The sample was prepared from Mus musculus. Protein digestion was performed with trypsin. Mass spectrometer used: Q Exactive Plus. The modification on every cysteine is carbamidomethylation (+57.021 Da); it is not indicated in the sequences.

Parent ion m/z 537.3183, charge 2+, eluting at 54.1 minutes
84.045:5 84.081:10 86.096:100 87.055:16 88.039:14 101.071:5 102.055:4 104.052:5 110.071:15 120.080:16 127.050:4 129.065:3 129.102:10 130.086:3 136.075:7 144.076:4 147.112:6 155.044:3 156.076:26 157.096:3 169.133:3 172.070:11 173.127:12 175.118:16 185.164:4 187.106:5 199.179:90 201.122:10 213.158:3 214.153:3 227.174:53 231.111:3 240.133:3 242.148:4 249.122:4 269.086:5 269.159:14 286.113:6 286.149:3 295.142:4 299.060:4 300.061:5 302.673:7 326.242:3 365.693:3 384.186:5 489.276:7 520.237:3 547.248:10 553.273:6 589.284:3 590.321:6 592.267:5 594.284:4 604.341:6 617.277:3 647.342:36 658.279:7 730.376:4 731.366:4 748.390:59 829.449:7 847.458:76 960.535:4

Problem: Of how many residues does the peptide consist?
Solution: It contains 10 residues.

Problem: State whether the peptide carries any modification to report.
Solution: No modification to report.

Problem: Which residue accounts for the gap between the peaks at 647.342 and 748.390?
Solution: The gap amounts to 101.048; the matching residue is threonine (T) at residue mass 101.048.

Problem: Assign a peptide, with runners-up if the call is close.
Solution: LIVTGTSVQR, probability 0.99

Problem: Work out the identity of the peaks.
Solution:
84.045 imm. Q-NH3
86.096 imm. L/I
101.071 imm. Q
173.127 int. VT-CO
175.118 y1
185.164 int. IV-CO
187.106 int. SV
199.179 a2
201.122 int. VT
213.158 int. IV
227.174 b2
286.149 y2-NH3
326.242 b3
365.693 y7-H2O^2
489.276 y4
590.321 y5
647.342 y6
730.376 y7-H2O
731.366 y7-NH3
748.390 y7
829.449 y8-H2O
847.458 y8
960.535 y9

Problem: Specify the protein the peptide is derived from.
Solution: WD repeat-containing protein 70 (Wdr70, Q3TWF6), residues 440 to 449.

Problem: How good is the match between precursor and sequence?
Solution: m/z calculated: 537.3193. Resulting error: -1.9 ppm.

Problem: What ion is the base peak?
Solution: The annotation at m/z 86.096 is imm. L/I, which stands for the immonium ion of leucine or isoleucine.